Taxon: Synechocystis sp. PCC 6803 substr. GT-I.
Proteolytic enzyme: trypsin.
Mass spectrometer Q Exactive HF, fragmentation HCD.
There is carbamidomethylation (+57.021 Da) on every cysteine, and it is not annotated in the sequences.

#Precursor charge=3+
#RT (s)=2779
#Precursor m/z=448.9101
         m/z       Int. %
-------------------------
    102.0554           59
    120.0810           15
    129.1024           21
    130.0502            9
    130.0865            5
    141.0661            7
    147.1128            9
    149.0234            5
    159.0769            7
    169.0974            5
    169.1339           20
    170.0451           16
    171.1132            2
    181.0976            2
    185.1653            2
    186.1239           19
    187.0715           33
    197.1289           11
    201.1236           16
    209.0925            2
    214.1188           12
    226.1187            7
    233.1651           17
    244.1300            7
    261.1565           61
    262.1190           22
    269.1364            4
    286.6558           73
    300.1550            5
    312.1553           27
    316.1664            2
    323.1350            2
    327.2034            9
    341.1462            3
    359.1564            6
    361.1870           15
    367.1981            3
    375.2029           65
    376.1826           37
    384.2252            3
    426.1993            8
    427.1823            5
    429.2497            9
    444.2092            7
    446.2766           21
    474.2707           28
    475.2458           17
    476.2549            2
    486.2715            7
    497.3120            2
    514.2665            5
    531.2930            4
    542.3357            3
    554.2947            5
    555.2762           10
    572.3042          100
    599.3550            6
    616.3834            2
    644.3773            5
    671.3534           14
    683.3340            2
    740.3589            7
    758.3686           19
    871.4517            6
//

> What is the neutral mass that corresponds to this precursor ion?
With 1.00728 as the proton mass, (m/z − 1.00728) × 3 = 1343.708 Da.

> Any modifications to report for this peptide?
Modifications to report: none.

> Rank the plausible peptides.
IFNVLGEPVDNK, high, 99%

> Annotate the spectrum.
147.1128: y1 | 376.1826: y3 | 572.3042: y5 | 286.6558: y5^2+ | 758.3686: y7 | 871.4517: y8 | 261.1565: b2 | 375.2029: b3 | 474.2707: b4 | 644.3773: b6 | 129.1024: y1-H2O | 130.0865: y1-NH3 | 244.1300: y2-NH3 | 359.1564: y3-NH3 | 554.2947: y5-H2O | 555.2762: y5-NH3 | 683.3340: y6-H2O | 740.3589: y7-H2O | 233.1651: a2 | 446.2766: a4 | 616.3834: a6 | 159.0769: int. GE-CO | 169.1339: int. PV-CO | 171.1132: int. LG | 186.1239: int. NV-CO | 187.0715: int. GE | 197.1289: int. PV | 214.1188: int. NV | 262.1190: int. FN | 300.1550: int. LGE | 312.1553: int. PVD | 327.2034: int. NVL | 361.1870: int. FNV | 384.2252: int. NVLG | 426.1993: int. PVDN | 102.0554: immonium E | 120.0810: immonium F

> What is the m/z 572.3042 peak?
m/z 572.3042 is identified as y5, representing the last 5 residues (PVDNK), charge 1+.